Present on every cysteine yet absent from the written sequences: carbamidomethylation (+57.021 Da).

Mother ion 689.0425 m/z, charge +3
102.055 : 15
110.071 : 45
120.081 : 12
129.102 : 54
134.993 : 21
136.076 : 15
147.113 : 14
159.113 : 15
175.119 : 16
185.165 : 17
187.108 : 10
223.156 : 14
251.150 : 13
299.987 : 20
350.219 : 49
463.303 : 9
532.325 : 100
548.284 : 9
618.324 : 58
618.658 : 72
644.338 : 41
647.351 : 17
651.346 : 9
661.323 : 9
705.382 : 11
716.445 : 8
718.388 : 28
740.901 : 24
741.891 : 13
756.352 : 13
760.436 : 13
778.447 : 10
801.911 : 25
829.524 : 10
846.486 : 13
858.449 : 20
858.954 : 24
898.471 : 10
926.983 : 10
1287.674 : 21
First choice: IVHIN[Deamidated]SIPTNEKADPFLR 99%
Molecular formula: C93H149N25O28; Mass error: +2.6 ppm; Protein's organism: Homo sapiens
Fragment annotation:
175.119: y1
532.325: y4
647.351: y5
718.388: y6
846.486: y7
1287.674: y11
644.338: y11 2+
801.911: y14 2+
858.449: y15 2+
926.983: y16 2+
618.324: y16 3+
651.346: y17 3+
350.219: b3
463.303: b4
778.447: b7
760.436: b7-H2O
185.165: a2
223.156: int. HI-CO
251.150: int. HI
102.055: imm. E
110.071: imm. H
120.081: imm. F
618.658: y16 3+ iso1
858.954: y15 2+ iso1

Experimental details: organism=Homo sapiens. Experimental condition: run type: fraction series; material: ureter tissue; clinical group: healthy; extract: whole tissue protein extract, OFFGel isoelectric focusing prefractionation, tryptic digest; method: Q Exactive, 120 min reversed-phase gradient, DDA; fraction: OFFGel fraction 3. Digestion protease: trypsin. Spectra were acquired by HCD fragmentation.